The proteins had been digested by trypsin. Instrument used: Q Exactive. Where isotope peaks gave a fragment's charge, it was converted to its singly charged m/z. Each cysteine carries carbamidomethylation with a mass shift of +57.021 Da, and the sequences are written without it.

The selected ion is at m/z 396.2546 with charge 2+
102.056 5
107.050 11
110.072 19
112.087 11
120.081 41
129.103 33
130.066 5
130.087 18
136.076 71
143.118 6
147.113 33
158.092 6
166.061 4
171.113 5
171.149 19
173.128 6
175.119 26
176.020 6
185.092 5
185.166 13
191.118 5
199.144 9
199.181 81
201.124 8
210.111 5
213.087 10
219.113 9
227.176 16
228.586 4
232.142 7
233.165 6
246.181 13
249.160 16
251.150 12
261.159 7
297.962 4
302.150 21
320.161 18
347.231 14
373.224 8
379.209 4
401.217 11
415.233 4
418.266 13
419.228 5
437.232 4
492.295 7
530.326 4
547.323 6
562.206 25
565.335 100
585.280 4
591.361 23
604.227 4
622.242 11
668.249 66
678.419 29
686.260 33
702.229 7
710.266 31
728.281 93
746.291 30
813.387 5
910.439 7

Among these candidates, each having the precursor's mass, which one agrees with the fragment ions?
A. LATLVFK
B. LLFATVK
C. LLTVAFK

Candidate B. Count of matched b and y ions: 2 for A, 7 for B and 4 for C.

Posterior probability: 0.99
Fragment assignments:
- y5, 565.335
- a2, 199.181
- imm F, 120.081
- y1-H2O, 129.103
- y1, 147.113
- y6, 678.419
- int. FAT-H2O, 302.150
- y1-NH3, 130.087
- int. FAT, 320.161
- b2, 227.176
- y3, 347.231
- y2, 246.181
- y4, 418.266
- y4-NH3++, 201.124
- y5-H2O, 547.323
- int. FATV, 419.228